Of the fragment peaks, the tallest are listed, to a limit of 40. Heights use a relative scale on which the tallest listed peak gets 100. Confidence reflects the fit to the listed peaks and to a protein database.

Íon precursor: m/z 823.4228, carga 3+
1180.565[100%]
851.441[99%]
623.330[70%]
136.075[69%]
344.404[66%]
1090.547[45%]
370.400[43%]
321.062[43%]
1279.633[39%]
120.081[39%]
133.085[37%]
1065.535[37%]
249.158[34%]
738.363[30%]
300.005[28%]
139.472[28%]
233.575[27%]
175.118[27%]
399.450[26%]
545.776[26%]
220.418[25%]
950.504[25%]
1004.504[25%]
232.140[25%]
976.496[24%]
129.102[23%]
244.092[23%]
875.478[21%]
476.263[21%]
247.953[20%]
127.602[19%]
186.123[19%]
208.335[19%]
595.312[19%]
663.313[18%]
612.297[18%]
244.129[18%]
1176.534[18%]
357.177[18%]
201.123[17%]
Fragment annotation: 175.118 -> y1 | 232.140 -> y2 | 476.263 -> y4 | 623.330 -> y5 | 738.363 -> y6 | 851.441 -> y7 | 950.504 -> y8 | 1065.535 -> y9 | 1180.565 -> y10 | 1279.633 -> y11 | 976.496 -> b9 | 1090.547 -> b10 | 545.776 -> b10^2+ | 595.312 -> b11^2+ | 249.158 -> a2 | 244.129 -> DK internal | 120.081 -> immonium F | 136.075 -> immonium Y
Peptide call: LYGDKLTNANVVDDVIDFMLGR, firm
PTMs: none | Theoretical neutral mass: 2467.2417 Da | Precursor error: +2.0 ppm | Share of listed intensity explained: 56% | Bond coverage: 12 of 21 | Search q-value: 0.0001 | Residues the ladder does not order: L1-A9, M19-L20

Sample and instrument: Digest: trypsin. Instrument: Q Exactive.